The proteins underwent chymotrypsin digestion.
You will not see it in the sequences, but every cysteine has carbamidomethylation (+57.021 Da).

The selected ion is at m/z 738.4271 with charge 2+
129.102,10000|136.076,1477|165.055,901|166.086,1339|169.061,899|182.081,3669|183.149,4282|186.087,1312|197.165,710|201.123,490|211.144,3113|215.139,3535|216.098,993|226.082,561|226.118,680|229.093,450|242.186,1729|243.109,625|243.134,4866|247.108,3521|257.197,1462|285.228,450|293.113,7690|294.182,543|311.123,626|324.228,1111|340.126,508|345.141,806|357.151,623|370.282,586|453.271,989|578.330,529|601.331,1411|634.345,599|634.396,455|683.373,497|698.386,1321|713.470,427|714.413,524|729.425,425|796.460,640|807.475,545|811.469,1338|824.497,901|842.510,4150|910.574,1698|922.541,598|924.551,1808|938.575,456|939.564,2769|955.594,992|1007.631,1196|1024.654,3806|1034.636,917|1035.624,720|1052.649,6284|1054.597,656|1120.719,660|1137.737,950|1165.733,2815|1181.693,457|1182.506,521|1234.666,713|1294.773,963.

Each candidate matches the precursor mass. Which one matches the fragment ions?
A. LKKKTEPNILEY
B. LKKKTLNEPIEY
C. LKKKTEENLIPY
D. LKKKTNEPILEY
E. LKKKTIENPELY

Choose D, LKKKTNEPILEY.

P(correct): 98%
Peak labels:
y2-H2O 293.11
b9 1052.65
b7 842.51
a9 1024.65
y1 182.08
b10 1165.73
b8 939.56
b2 242.19
Y immonium 136.08
PIL internal 324.23
EPIL internal 453.27
b11 1294.77
a10 1137.74
b9-H2O 1034.64
b7-H2O 824.50
TNE internal 345.14
b9-NH3 1035.62
y10 1234.67
y2 311.12
y5 634.35
b8-NH3 922.54
b3 370.28
b6 713.47
precursor-H2O++ 729.43